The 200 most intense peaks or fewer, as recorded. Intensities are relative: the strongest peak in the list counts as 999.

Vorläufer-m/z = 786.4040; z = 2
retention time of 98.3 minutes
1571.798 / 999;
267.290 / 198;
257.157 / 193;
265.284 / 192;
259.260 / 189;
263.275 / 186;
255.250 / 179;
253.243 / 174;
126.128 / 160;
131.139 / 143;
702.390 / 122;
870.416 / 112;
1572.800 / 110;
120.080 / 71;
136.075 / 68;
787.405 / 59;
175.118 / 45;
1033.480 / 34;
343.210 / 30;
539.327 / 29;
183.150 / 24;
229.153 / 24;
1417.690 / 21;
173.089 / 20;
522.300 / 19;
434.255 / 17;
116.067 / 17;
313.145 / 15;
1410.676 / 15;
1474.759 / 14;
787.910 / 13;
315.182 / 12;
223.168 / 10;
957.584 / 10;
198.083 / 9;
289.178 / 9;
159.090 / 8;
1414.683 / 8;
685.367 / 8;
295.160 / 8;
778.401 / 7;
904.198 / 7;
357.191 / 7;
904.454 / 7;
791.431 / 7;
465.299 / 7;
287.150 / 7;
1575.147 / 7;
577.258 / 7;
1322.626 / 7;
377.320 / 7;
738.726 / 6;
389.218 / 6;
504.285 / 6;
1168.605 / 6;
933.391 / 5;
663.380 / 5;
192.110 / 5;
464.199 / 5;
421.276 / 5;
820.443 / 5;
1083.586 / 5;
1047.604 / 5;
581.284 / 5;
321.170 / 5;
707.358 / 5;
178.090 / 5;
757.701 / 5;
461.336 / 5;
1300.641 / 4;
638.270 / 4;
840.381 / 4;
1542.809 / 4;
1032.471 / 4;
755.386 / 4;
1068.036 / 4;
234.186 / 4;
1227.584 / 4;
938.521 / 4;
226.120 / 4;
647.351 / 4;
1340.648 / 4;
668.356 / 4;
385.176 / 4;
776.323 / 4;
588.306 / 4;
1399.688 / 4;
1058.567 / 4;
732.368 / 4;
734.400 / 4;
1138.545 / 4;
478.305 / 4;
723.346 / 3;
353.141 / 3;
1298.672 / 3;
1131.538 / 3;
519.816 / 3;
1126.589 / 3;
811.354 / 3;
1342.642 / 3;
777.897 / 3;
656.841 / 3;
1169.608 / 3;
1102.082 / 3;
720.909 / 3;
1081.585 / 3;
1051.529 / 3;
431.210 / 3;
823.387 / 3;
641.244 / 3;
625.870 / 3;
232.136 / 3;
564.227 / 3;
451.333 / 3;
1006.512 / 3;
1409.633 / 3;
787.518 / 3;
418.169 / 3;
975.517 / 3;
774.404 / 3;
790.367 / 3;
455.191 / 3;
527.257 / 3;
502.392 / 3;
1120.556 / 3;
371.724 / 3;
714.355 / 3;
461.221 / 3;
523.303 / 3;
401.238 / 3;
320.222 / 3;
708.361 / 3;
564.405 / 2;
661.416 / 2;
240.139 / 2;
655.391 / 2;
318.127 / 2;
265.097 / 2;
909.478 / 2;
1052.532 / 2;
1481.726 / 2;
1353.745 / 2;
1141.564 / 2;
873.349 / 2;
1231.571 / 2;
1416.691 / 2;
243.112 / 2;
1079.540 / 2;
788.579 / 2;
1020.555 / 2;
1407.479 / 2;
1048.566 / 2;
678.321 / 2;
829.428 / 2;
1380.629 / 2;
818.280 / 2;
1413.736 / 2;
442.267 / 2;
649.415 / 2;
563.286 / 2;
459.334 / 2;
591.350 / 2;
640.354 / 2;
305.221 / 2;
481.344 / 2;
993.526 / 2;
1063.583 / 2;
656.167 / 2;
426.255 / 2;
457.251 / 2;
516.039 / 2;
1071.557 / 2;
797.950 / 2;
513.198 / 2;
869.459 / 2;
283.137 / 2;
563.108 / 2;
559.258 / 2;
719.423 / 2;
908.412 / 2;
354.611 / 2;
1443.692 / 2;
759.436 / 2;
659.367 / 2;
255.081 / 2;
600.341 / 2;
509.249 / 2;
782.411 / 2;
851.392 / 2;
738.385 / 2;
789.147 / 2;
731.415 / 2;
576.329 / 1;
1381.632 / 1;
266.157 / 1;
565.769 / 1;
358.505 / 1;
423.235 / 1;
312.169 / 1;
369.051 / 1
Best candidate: (+304.21)-ESFSDYPPLGR
P(correct): 85%
Mods: a TMTpro tag on the N-terminus | Chemical formula: C65[13C]7H107N15[15N]2O22 | Theoretical neutral mass: 1570.7952 Da | Intensity explained: 48% | Bond coverage: 8 of 10 | Order not fixed by the main ion series: S2-F3
Identified fragments: immonium F = 120.080, reporter = 126.128, reporter = 131.139, immonium Y = 136.075, y1 = 175.118, y2 = 232.136, b1 = 434.255, y5-NH3 = 522.300, y5-NH3 iso1 = 523.303, y5 = 539.327, a3 = 640.354, b3 = 668.356, y6-NH3 = 685.367, y6 = 702.390, b4 = 755.386, b5 = 870.416, y8 = 904.454, b6 = 1033.480, y10 = 1138.545, b8 = 1227.584, precursor = 1571.798, precursor iso1 = 1572.800

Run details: In terms of species, the sample is from Cricetulus griseus. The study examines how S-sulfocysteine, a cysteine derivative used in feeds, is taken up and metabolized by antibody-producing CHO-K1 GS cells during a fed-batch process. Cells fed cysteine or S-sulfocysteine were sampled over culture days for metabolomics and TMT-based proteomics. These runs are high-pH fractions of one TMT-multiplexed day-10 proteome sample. Cell pellets lysed in RIPA, reduced/alkylated, on-bead trypsin digestion (KingFisher), TMTpro 16plex labeling, mixed, high-pH reversed-phase fractionation; nanoLC on Aurora C18 column with timsTOF Pro in DDA-PASEF positive mode. Recorded for this sample: run type: fraction series; strain: CHO-K1 GS; material: cells; extract: tryptic peptides, high pH reversed-phase fraction; fraction: fraction 2. The peptides result from digestion with trypsin. MS instrument: timsTOF Pro.